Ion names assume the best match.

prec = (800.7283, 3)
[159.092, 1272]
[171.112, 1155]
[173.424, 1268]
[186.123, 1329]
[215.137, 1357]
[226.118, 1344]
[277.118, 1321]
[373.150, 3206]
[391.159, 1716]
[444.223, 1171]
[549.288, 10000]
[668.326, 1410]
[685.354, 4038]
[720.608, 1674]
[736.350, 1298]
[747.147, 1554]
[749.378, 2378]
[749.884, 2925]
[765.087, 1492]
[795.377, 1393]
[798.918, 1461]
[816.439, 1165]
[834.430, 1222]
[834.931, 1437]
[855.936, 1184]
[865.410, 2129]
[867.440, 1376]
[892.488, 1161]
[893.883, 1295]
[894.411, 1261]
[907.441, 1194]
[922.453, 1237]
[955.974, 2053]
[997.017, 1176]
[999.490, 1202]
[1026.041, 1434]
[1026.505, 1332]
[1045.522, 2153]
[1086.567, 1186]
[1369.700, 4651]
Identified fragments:
internal GAP	226.118
b2	277.118
b3-H2O	373.150
b3	391.159
y11^2	685.354
y13^2	749.378
y13^2 iso1	749.884
y14^2	798.918
y15^2	855.936
y17^2	955.974
y8	1045.522
y11	1369.700
Leading candidate: EFNVEANVGAPQVAYK[+58.0055]ETFTK
ID confidence: 0.35

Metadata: The sample: material: cell lysate; treatment: vehicle (DMSO); time: 4 h. The peptides come from proteins digested with trypsin. Instrument: Orbitrap Fusion.